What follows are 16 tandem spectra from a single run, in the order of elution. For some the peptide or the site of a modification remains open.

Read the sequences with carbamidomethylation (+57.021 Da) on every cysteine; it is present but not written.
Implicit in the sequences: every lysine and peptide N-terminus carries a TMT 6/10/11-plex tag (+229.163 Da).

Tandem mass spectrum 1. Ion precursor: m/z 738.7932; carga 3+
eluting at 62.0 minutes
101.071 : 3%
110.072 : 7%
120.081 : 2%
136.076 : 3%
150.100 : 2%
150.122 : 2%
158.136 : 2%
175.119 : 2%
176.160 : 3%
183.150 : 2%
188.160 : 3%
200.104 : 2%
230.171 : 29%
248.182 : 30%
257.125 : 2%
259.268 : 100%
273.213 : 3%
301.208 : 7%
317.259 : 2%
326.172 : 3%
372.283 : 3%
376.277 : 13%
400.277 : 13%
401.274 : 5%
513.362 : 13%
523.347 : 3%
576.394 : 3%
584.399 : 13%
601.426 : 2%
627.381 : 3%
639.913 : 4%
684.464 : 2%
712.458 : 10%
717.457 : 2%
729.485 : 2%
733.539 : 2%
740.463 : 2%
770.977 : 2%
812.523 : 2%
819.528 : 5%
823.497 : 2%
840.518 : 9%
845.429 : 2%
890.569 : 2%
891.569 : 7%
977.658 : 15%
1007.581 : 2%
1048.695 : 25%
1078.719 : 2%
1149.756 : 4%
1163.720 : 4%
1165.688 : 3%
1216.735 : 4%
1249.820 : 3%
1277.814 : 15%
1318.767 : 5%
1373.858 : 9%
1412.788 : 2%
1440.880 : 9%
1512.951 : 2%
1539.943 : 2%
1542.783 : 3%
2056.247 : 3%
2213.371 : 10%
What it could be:
- AVIAQQPIN[+0.9840]APFKK isolated at M+1 | probable
Molecular formula: C95[13C]12H176N21[15N]3O25
Peak annotations:
ion	m/z
imm(Q)	101.071
imm(F)	120.081
whole tag	230.171
a1	273.213
b1	301.208
int. PIN[+0.9840]	326.172
a2	372.283
y1	376.277
b2	400.277
b3	513.362
b4	584.399
a5	684.464
b5	712.458
y2	733.539
a6	812.523
b6-NH3	823.497
b6	840.518
y4	977.658
y5	1048.695
y6	1163.720
b9	1165.688
y8	1373.858
p	2213.371

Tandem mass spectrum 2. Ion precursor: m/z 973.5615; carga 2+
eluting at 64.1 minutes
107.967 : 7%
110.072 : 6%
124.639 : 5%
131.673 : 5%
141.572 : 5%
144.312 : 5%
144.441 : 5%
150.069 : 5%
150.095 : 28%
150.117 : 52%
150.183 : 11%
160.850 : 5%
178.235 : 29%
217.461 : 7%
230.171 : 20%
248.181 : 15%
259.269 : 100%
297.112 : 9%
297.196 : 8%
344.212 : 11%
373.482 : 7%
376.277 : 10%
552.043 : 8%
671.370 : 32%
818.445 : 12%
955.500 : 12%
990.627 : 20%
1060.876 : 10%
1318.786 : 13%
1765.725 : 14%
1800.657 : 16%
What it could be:
- NQAQFHPLQYLK isolated at M+1 | favoured
Peak annotations:
ion	m/z
imm(H)	110.072
whole tag	230.171
b1	344.212
y1	376.277
b4	671.370
b5	818.445
b6	955.500
y6	990.627

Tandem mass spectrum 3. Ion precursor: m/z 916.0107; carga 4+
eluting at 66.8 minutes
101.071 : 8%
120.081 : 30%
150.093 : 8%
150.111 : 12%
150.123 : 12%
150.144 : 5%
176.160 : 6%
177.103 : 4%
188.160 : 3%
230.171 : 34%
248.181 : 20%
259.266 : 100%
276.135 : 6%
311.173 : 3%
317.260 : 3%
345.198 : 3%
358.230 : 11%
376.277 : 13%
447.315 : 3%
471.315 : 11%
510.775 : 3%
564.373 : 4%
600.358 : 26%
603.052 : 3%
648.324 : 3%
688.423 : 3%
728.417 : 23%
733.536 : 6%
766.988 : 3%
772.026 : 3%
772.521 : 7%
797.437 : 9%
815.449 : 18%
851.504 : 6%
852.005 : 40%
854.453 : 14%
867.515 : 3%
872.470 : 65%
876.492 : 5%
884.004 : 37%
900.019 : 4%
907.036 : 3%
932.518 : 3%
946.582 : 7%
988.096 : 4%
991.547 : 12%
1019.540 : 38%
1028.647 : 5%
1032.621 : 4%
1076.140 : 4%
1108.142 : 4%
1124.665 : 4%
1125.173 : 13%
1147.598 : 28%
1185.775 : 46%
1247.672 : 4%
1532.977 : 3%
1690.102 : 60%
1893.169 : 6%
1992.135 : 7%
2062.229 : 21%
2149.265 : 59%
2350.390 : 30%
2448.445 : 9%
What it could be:
- QLEQSGFQVTVSSM[+15.9949]SDFKPNQLKK isolated at M+2 | secure
Molecular formula: C151[13C]16H272N36[15N]4O48S
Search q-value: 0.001
Peak annotations:
ion	m/z
imm(Q)	101.071
imm(F)	120.081
whole tag	230.171
int. FQ	276.135
b1	358.230
y1	376.277
b2	471.315
b3	600.358
b4	728.417
y2	733.536
y7++	772.026
y7++ isotope	772.521
b5-H2O	797.437
b5	815.449
b6-H2O	854.453
b6	872.470
y10++	946.582
a7	991.547
b7	1019.540
b8	1147.598
y6	1185.775
y8	1690.102
y12-CH4SO	2062.229
y13-CH4SO	2149.265
y16-CH4SO	2448.445

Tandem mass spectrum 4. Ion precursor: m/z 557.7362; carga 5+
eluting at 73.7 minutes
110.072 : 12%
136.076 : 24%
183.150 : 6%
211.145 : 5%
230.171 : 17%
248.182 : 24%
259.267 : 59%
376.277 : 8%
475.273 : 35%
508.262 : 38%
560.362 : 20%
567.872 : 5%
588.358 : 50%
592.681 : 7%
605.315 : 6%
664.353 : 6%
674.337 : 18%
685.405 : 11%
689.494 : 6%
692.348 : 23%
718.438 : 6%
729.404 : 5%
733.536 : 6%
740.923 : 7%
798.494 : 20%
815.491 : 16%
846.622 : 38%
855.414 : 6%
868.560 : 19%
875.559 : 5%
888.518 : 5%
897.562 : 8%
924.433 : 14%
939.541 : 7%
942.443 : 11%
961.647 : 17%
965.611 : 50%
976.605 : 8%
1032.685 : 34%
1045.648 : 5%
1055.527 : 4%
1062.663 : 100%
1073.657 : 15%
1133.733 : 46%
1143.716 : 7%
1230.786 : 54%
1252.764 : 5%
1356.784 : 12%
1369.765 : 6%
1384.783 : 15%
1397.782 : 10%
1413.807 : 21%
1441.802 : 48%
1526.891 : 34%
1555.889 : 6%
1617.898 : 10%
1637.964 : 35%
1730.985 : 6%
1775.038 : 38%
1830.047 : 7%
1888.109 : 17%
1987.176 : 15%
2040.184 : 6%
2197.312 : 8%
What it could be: unidentified

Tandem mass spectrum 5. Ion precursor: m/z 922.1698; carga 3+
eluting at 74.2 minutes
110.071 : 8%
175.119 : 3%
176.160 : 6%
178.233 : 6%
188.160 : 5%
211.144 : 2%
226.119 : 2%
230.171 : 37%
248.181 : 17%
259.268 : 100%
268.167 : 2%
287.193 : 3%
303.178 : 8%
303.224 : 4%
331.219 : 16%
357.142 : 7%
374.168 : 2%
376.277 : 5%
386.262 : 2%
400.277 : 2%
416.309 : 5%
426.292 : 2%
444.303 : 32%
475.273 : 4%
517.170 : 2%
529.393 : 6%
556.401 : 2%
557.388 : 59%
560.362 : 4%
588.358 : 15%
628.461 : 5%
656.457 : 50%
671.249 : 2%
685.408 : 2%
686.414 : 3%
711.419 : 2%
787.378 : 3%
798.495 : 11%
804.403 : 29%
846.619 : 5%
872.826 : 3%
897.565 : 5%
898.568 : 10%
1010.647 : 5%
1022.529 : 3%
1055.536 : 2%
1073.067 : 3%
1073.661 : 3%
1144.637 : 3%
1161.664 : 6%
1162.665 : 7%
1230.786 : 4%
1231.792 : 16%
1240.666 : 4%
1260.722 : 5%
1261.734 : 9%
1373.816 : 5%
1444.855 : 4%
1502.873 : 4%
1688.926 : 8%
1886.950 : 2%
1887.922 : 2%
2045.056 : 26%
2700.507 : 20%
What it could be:
- TLLVPGSDCM[+15.9949]ALVKPQFEAGR isolated at M+1 | secure
Molecular formula: C116[13C]8H205N29[15N]2O35S2
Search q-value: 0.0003
Peak annotations:
ion	m/z
y1	175.119
whole tag	230.171
y3	303.178
a1	303.224
b1	331.219
int. PGSD	357.142
a2	416.309
b2-H2O	426.292
b2	444.303
int. PGSDC	517.170
a3	529.393
b3	557.388
a4	628.461
b4	656.457
y7-NH3	787.378
y7	804.403
b7	897.565
b7 isotope	898.568
y8-NH3	1144.637
y8	1161.664
y8 isotope	1162.665
y9	1260.722
y9 isotope	1261.734
y10	1373.816
y11	1444.855

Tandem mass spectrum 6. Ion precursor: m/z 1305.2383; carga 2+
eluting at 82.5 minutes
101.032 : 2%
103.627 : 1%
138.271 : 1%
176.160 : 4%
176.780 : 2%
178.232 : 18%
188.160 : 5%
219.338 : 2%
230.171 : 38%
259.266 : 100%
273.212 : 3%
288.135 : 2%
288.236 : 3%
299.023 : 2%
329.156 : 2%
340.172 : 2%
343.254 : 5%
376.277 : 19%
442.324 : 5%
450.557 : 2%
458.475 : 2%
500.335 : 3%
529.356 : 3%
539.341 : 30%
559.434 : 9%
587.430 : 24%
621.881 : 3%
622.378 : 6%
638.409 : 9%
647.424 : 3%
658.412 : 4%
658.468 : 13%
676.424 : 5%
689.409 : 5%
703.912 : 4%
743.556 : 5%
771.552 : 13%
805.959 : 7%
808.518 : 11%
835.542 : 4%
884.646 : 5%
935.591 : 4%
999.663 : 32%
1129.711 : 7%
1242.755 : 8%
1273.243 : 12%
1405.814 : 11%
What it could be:
- KALLDENYFGTM[+15.9949]LVYK isolated at M+1 | secure
Molecular formula: C113[13C]12H197N22[15N]3O32S
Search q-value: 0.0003
Peak annotations:
ion	m/z
whole tag	230.171
y1	376.277
y2	539.341
a1	559.434
b1	587.430
y3	638.409
b2	658.468
a3	743.556
b3	771.552
b5	999.663
b7	1242.755
b8	1405.814

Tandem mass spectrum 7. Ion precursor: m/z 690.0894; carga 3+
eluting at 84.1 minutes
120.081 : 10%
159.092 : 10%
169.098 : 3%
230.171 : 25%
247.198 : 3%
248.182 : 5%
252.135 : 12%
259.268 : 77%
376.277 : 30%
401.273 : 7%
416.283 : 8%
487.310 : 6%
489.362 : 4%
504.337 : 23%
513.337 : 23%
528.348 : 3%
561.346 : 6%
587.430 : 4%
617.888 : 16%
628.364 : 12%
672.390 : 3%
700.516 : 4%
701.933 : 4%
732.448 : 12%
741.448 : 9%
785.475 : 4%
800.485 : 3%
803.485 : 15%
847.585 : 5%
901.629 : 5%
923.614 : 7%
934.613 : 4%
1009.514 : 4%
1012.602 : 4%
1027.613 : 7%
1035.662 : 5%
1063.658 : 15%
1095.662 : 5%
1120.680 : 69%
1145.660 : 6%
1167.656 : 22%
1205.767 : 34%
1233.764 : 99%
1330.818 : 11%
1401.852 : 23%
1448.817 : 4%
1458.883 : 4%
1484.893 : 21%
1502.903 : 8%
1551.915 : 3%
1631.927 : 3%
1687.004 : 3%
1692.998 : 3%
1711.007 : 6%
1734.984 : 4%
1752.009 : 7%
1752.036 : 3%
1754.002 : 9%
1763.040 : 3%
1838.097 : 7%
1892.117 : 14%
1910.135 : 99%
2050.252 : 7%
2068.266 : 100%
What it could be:
- SLNKEDVLSILK and a sodium ion in place of a proton (+21.982 Da), position not fixed by the fragments | uncertain
Peak annotations:
ion	m/z
whole tag	230.171
y1	376.277
y2	489.362
y6	901.629
b9-H2O	1448.817
b11	1692.998
p	2068.266

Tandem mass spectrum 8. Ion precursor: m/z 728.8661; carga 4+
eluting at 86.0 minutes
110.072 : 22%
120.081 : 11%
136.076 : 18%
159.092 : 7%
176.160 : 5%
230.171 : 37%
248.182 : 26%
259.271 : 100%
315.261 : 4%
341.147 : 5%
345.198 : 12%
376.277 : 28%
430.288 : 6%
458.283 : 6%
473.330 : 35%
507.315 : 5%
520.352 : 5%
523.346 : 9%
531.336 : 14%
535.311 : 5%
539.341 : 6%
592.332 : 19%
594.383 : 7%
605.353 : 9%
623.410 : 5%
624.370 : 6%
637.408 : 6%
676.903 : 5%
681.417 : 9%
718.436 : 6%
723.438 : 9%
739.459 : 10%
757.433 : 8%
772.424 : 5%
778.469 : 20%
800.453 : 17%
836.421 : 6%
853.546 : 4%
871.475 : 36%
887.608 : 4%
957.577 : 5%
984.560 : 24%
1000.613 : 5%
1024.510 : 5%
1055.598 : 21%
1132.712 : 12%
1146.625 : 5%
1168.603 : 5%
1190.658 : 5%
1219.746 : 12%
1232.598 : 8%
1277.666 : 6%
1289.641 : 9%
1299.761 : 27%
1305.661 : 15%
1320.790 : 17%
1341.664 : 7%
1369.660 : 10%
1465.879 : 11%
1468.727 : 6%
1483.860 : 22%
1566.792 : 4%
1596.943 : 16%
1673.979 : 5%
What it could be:
- TGFGPM[+15.9949]LGGFHYLPYNDPSAFK, carrying a sodium ion in place of a proton (+21.982 Da) at an undetermined site | uncertain
Peak annotations:
ion	m/z
imm(H)	110.072
imm(F)	120.081
imm(Y)	136.076
whole tag	230.171
y1	376.277
a3	507.315
y2	523.346
b3	535.311
b4	592.332
y3	594.383
y4	681.417
b6-CH4SO	772.424
y5	778.469
b6	836.421
b10-CH4SO	1146.625
y9	1289.641

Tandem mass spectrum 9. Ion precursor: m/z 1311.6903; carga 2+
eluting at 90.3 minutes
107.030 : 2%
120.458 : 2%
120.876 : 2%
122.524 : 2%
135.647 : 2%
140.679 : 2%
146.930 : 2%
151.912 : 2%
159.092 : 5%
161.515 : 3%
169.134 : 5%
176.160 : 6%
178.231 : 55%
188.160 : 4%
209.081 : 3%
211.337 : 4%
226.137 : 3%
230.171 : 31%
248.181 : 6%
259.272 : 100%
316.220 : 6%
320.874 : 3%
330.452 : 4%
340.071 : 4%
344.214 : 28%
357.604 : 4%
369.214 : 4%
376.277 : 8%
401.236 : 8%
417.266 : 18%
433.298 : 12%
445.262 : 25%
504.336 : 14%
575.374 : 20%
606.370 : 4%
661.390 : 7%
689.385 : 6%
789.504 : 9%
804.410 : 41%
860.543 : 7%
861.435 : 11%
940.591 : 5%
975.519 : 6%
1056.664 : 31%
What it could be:
- NTPFN[+0.9840]GISCTGWPVATIAAGK isolated at M+1 | probable
Molecular formula: C112[13C]8H187N27[15N]2O34S
Peak annotations:
ion	m/z
imm(W)	159.092
whole tag	230.171
a1	316.220
b1	344.214
int. PVAT	369.214
y1	376.277
a2	417.266
y2	433.298
b2	445.262
y3	504.336
y4	575.374
a4	661.390
b4	689.385
y6	789.504
b5	804.410
y7	860.543
b6	861.435
y9	1056.664

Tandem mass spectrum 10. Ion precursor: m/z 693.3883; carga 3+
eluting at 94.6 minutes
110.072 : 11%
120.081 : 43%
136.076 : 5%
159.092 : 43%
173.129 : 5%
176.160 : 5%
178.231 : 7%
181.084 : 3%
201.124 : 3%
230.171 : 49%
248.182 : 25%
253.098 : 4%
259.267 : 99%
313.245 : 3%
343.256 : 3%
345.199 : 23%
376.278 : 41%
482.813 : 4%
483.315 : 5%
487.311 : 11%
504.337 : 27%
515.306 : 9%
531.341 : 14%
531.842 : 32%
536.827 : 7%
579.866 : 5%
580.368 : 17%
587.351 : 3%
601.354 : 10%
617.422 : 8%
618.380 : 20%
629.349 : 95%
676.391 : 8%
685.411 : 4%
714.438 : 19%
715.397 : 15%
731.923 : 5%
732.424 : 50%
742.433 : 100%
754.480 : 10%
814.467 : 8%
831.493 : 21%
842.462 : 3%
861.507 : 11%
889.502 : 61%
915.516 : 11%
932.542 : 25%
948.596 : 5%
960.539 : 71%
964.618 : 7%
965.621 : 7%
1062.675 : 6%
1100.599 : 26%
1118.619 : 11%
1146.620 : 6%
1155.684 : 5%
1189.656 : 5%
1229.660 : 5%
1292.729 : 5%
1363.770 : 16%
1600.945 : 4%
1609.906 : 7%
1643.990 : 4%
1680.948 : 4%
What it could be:
- N[+0.9840]GLNIFAWTVNNQK | secure
Molecular formula: C89[13C]8H150N22[15N]2O26
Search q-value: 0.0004
Peak annotations:
ion	m/z
imm(F)	120.081
imm(W)	159.092
int. TV-CO	173.129
int. TV	201.124
whole tag	230.171
b1	345.199
y1	376.278
a3	487.311
y2	504.337
b3	515.306
y3-NH3	601.354
y3	618.380
b4	629.349
a5	714.438
y4-NH3	715.397
y4	732.424
b5	742.433
y5-NH3	814.467
y5	831.493
a6	861.507
b6	889.502
y6-NH3	915.516
y6	932.542
b7	960.539
y7	1118.619
b8	1146.620
y8	1189.656
b9-H2O	1229.660

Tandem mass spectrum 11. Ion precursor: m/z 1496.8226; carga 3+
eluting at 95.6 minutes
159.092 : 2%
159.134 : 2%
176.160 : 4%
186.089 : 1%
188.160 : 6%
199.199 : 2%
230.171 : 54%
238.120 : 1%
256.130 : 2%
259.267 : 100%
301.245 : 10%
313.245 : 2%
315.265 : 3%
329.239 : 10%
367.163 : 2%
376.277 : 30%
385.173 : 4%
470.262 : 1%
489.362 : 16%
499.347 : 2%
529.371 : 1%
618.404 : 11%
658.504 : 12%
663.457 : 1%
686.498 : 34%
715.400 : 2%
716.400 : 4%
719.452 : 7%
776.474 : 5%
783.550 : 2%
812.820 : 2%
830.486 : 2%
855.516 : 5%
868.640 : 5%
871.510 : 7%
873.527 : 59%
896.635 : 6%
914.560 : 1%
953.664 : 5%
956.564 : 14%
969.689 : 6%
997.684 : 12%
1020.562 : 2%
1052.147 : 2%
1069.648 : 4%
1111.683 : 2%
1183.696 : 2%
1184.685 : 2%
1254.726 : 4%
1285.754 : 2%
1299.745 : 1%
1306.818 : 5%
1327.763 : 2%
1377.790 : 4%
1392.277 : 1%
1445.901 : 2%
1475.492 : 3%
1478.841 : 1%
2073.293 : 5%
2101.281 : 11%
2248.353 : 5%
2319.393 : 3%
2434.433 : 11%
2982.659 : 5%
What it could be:
- VKPLTPPDRPVLSIEFAN[+0.9840]YGQAEWANLM[+15.9949]PGTEIK isolated at M+2 | favoured
- VKPLTPPDRPVLSIEFANYGQAEWANLM[+15.9949]PGTEIK isolated at M+3 | outside chance
Peak annotations for the first candidate:
ion	m/z
imm(W)	159.092
int. GQ	186.089
whole tag	230.171
int. PGT-H2O	238.120
int. PGT	256.130
a1	301.245
b1	329.239
y1	376.277
int. PGTE	385.173
y2	489.362
b5++	499.347
y3	618.404
a2	658.504
b2	686.498
y4	719.452
y5	776.474
b3	783.550
y6-H2O	855.516
a4	868.640
y6	873.527
b4	896.635
y7-CH4SO	956.564
a5	969.689
b5	997.684
y7	1020.562
y8-CH4SO	1069.648
y9-CH4SO	1183.696
y10-CH4SO	1254.726
b8	1306.818
b20++	1327.763
b9-NH3	1445.901
a15	2073.293
b15	2101.281
b16	2248.353
b17	2319.393
b18	2434.433
b23	2982.659

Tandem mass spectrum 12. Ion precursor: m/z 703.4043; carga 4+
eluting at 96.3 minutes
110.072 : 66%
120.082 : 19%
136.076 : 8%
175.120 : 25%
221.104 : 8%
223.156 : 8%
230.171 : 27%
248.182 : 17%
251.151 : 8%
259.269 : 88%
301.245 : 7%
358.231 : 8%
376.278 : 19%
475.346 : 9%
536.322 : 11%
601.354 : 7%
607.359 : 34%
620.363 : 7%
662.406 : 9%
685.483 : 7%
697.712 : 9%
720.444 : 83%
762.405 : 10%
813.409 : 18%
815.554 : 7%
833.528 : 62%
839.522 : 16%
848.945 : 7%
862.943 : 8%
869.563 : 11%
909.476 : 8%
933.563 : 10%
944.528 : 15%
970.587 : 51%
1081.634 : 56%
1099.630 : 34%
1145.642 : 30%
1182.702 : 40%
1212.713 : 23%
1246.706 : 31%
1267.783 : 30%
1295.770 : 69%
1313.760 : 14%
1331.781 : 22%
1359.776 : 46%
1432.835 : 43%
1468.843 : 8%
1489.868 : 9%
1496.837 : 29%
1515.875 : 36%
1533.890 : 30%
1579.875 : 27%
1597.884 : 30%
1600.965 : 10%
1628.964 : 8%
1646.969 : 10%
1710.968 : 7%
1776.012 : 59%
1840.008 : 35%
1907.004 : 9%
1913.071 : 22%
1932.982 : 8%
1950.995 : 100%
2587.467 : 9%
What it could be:
- QAM[+15.9949]KPDTIHTLEHLLAFTIR isolated at M+1 | secure
Molecular formula: C121[13C]8H211N31[15N]2O34S
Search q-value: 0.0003
Peak annotations:
ion	m/z
imm(H)	110.072
imm(F)	120.082
y1	175.120
int. IH-CO	223.156
whole tag	230.171
int. IH	251.151
b1	358.231
y4	536.322
y5	607.359
y6	720.444
y7	833.528
b4-CH4SO	869.563
b4	933.563
y8	970.587
y9	1099.630
b6	1145.642
y10	1212.713
b8-CH4SO	1295.770
y11	1313.760
a8	1331.781
b8	1359.776
b9-CH4SO	1432.835
a9	1468.843
b9	1496.837
b10-CH4SO	1533.890
b10-H2O	1579.875
b10	1597.884
b11-CH4SO	1646.969
b11	1710.968
b12-CH4SO	1776.012
b12	1840.008
b13-CH4SO	1913.071

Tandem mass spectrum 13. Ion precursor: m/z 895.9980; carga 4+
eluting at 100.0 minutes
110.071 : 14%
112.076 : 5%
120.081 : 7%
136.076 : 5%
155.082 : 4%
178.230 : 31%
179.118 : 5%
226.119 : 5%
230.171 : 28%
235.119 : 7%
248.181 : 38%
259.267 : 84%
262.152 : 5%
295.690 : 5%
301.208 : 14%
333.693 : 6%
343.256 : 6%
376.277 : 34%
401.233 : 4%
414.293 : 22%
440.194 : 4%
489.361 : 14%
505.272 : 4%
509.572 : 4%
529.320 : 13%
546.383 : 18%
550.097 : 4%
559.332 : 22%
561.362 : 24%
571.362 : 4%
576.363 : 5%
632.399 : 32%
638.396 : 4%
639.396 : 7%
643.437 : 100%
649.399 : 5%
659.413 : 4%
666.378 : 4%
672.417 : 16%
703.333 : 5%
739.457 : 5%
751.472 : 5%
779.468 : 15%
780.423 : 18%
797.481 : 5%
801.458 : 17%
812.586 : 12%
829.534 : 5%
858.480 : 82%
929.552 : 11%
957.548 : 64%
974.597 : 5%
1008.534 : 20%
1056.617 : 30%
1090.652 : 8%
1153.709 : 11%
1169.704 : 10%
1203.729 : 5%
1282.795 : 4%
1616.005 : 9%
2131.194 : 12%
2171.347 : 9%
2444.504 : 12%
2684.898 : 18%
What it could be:
- LSEIEGVVINTPQM[+15.9949]NSAPHIINFSVPGIK isolated at M+2 | favoured
Peak annotations:
ion	m/z
imm(H)	110.071
imm(F)	120.081
int. PG	155.082
int. PQ	226.119
whole tag	230.171
int. PH	235.119
b1	343.256
y1	376.277
y2	489.361
y3	546.383
b3	559.332
y4	643.437
b4	672.417
b5	801.458
y6	829.534
b6	858.480
a7	929.552
b7	957.548
b8	1056.617
y8	1090.652
b9	1169.704
y9	1203.729
y18-CH4SO	2131.194

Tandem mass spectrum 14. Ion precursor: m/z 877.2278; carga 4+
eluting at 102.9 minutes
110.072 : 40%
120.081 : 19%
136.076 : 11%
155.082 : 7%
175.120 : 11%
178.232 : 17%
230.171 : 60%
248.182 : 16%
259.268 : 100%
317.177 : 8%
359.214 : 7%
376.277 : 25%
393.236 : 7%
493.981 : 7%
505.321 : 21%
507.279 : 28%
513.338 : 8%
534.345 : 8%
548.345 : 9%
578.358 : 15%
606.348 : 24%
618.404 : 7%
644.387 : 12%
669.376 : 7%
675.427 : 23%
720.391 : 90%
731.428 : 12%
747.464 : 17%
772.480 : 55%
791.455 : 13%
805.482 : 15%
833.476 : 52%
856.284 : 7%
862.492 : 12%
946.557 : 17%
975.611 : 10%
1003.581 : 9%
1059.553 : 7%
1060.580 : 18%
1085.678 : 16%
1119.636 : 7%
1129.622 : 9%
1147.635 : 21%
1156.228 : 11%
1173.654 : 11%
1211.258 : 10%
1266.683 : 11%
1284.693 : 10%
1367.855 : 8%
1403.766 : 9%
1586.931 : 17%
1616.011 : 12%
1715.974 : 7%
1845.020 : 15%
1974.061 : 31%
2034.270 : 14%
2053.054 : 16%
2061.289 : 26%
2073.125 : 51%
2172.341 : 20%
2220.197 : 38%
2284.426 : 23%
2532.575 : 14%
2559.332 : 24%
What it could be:
- YNVNIIGGSHFVEEEGKIYNIAYLFR isolated at M+2 | secure
Molecular formula: C158[13C]8H249N37[15N]2O44
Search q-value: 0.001
Peak annotations:
ion	m/z
imm(H)	110.072
imm(F)	120.081
imm(Y)	136.076
y1	175.120
whole tag	230.171
b1	393.236
b2	507.279
a3	578.358
b3	606.348
y5	669.376
b4	720.391
a5	805.482
b5	833.476
b6	946.557
b7	1003.581
a9	1119.636
b9-H2O	1129.622
b9	1147.635
b10-H2O	1266.683
b10	1284.693
y11	1586.931
y12	1715.974
y13	1845.020
y14	1974.061
y15	2073.125
y16	2220.197

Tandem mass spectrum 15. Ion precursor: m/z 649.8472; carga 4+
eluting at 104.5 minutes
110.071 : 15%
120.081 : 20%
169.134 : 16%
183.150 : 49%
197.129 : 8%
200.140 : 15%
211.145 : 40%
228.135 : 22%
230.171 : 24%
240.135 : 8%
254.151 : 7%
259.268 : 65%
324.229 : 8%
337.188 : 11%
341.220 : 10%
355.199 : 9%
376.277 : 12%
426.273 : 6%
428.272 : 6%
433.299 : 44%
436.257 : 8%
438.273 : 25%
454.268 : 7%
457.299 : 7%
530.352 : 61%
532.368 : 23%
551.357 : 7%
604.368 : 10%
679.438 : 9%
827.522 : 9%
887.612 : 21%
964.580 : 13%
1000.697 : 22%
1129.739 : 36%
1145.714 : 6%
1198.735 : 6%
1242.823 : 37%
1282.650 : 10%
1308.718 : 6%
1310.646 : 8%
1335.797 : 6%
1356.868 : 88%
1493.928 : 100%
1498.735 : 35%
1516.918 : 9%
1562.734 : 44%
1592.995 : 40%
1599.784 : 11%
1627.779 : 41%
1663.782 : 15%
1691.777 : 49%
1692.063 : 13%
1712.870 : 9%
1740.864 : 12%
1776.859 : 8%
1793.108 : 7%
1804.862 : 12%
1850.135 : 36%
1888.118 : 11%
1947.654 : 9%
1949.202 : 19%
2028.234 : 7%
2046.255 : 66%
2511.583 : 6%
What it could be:
- GGIFM[+15.9949]FYNIHDELLFVGK, carrying a sodium ion in place of a proton (+21.982 Da) at an undetermined site | probable
Peak annotations:
ion	m/z
imm(H)	110.071
imm(F)	120.081
whole tag	230.171
y1	376.277
y2	433.299
b3	457.299
y3	532.368
b4	604.368
y4	679.438
y9	1308.718
b11-CH4SO	1498.735
b11	1562.734
b12-CH4SO	1627.779
a12	1663.782
b12	1691.777
b13-CH4SO	1740.864
a13	1776.859
b13	1804.862

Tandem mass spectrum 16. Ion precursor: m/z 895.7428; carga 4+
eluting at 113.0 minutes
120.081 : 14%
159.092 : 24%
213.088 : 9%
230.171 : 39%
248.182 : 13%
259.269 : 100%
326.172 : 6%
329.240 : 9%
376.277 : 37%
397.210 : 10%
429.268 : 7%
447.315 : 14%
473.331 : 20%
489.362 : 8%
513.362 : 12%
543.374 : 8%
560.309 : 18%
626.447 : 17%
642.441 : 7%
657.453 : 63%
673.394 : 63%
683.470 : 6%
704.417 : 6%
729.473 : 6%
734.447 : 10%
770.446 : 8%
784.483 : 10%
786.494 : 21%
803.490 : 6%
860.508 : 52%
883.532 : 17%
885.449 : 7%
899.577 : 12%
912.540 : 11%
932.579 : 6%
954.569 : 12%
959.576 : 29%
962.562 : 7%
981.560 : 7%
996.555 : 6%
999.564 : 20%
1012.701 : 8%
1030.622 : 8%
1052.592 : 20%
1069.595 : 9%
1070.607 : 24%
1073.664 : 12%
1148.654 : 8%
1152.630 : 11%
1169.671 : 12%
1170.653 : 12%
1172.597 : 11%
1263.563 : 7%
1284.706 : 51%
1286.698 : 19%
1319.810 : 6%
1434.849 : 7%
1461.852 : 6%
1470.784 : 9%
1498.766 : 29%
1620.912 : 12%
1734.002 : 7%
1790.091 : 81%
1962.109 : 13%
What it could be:
- AQMLPLADTFADIGATIADNFQTNKPK isolated at M+1 | secure
Molecular formula: C152[13C]12H263N36[15N]3O47S
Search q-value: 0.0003
Peak annotations:
ion	m/z
imm(F)	120.081
whole tag	230.171
y1	376.277
int. PLAD	397.210
b2	429.268
y2	473.331
b3	560.309
b4	673.394
b5	770.446
b6	883.532
b7	954.569
b8	1069.595
b8 isotope	1070.607
b9-H2O	1152.630
b9	1170.653
y8	1434.849
y10	1620.912
y11	1734.002

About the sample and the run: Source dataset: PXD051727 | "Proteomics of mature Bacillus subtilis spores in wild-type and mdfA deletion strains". organism=Bacillus subtilis PY79. Sample conditions: strain: PY79; material: mature spores; extract: high pH reversed-phase peptide fraction; fraction: 7. Digestion was done with trypsin. Measured on Orbitrap Fusion.